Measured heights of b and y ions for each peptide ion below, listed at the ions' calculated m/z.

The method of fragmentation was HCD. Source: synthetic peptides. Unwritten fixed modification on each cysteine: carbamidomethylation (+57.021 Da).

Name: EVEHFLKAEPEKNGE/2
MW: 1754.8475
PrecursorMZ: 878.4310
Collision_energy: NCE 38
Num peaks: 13
148.060 130 y(1)
205.082 120 y(2)
229.118 270 b(2)
319.125 90 y(3)
447.220 460 y(4)
495.220 799 b(4)
642.288 999 b(5)
673.315 709 y(6)
755.372 390 b(6)
883.467 180 b(7)
954.504 150 b(8)
1083.547 260 b(9)
1114.574 200 y(10)

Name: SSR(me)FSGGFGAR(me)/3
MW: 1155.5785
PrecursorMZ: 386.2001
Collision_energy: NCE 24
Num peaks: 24
159.100 20 y(3)^2+
189.135 120 y(1)
232.634 200 y(4)^2+
260.172 90 y(2)
261.145 20 y(5)^2+
290.148 10 b(5)^2+
317.193 999 y(3)
318.659 10 b(6)^2+
333.172 30 y(7)^2+
345.188 50 b(3)
347.169 30 b(7)^2+
406.706 170 y(8)^2+
464.262 280 y(4)
491.764 120 y(9)^2+
492.257 60 b(4)
521.283 160 y(5)
535.281 190 y(10)^2+
578.305 190 y(6)
579.289 100 b(5)
636.310 150 b(6)
665.337 110 y(7)
693.331 519 b(7)
812.405 10 y(8)
840.400 10 b(8)

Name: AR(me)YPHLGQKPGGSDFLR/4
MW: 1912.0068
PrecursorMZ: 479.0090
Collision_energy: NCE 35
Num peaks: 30
175.119 170 y(1)
203.116 20 b(3)^2+
242.161 100 b(2)
288.203 40 y(2)
320.172 400 b(5)^2+
376.714 60 b(6)^2+
388.221 20 b(10)^3+
405.224 579 b(3)
424.717 130 y(8)^2+
435.271 260 y(3)
469.254 90 b(8)^2+
488.764 90 y(9)^2+
493.588 40 b(14)^3+
502.277 110 b(4)
533.301 50 b(9)^2+
550.298 90 y(4)
581.304 60 y(11)^2+
637.330 70 y(5)
637.846 70 y(12)^2+
638.849 20 b(12)^2+
639.336 370 b(5)
694.352 140 y(6)
706.376 20 y(13)^2+
739.879 30 b(14)^2+
751.373 410 y(7)
809.442 40 b(7)
848.426 999 y(8)
937.500 40 b(8)
976.521 50 y(9)
1161.601 20 y(11)

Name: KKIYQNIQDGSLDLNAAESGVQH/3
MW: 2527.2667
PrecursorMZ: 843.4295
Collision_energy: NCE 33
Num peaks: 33
129.102 250 b(2)^2+
156.077 999 y(1)
257.197 160 b(2)
264.132 10 y(5)^2+
284.135 440 y(2)
370.281 230 b(3)
383.204 140 y(3)
388.227 30 b(6)^2+
440.225 320 y(4)
444.769 50 b(7)^2+
508.798 40 b(8)^2+
527.257 619 y(5)
533.345 110 b(4)
566.311 90 b(9)^2+
594.822 30 b(10)^2+
656.300 320 y(6)
661.403 130 b(5)
694.880 40 b(12)^2+
727.337 529 y(7)
752.394 260 b(13)^2+
775.446 130 b(6)
798.374 350 y(8)
808.936 50 b(14)^2+
865.957 20 b(15)^2+
888.530 160 b(7)
901.476 30 b(16)^2+
912.417 280 y(9)
1016.589 90 b(8)
1025.501 100 y(10)
1131.616 60 b(9)
1140.528 100 y(11)
1188.637 20 b(10)
1275.669 20 b(11)

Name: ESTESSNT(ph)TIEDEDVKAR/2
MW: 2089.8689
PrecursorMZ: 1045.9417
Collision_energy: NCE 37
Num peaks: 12
175.119 180 y(1)
217.082 140 b(2)
246.156 210 y(2)
318.130 160 b(3)
374.251 350 y(3)
473.319 649 y(4)
588.346 320 y(5)
717.389 649 y(6)
832.416 629 y(7)
961.458 999 y(8)
1074.543 609 y(9)
1175.590 609 y(10)

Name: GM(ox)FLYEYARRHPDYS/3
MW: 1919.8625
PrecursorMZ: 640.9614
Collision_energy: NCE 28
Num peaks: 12
205.064 250 b(2)
269.113 20 y(2)
352.133 100 b(3)
465.217 10 b(4)
481.193 20 y(4)
582.781 40 y(9)^2+
647.302 60 y(10)^2+
720.846 10 b(11)^2+
728.834 410 y(11)^2+
785.376 340 y(12)^2+
826.886 10 b(13)^2+
858.910 999 y(13)^2+